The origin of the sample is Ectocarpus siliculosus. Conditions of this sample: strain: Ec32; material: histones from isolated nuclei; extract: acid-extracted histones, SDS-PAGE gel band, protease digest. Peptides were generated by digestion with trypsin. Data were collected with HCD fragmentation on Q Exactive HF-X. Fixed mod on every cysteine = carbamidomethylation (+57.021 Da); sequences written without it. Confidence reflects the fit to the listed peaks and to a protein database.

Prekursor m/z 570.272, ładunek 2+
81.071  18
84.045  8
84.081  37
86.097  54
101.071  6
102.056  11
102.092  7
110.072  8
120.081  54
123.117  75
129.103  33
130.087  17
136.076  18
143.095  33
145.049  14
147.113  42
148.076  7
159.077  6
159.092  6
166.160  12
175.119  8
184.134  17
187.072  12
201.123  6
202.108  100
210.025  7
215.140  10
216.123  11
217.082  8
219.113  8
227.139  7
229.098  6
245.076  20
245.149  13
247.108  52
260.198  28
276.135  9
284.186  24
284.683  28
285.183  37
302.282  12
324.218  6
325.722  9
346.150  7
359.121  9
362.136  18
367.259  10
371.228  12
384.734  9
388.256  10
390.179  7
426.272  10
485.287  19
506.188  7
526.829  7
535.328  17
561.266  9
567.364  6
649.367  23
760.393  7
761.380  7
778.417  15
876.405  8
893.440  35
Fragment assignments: {"147.113": "y(1) +K", "260.198": "y(2) +L", "388.256": "y(3) +Q", "535.328": "y(4) +F", "649.367": "y(5) +N", "778.417": "y(6) +E", "893.440": "y(7) +D", "247.108": "b(2) +[Formyl]-FA", "362.136": "b(3) +D", "129.103": "y(1)-H2O", "130.087": "y(1)-NH3", "371.228": "y(3)-NH3", "760.393": "y(6)-H2O", "761.380": "y(6)-NH3", "876.405": "y(7)-NH3", "229.098": "b(2)-H2O", "148.076": "a(1)", "219.113": "a(2)", "561.266": "prec-H2O^2", "359.121": "int DEN", "390.179": "int NFQ", "506.188": "int DENF", "84.045": "E-H2O immonium", "84.081": "K-NH3 immonium", "86.097": "L/I immonium", "101.071": "Q immonium", "102.056": "E immonium", "120.081": "F immonium"}
Peptide matches:
1. [Formyl]-FADENFQLK | 85%
PTMs: formylation on the N-terminus
Elemental formula: C52H74N12O17
Organism: Ectocarpus siliculosus
Measured neutral mass: 1138.529 Da
Residues whose order the peaks leave open: F1-A2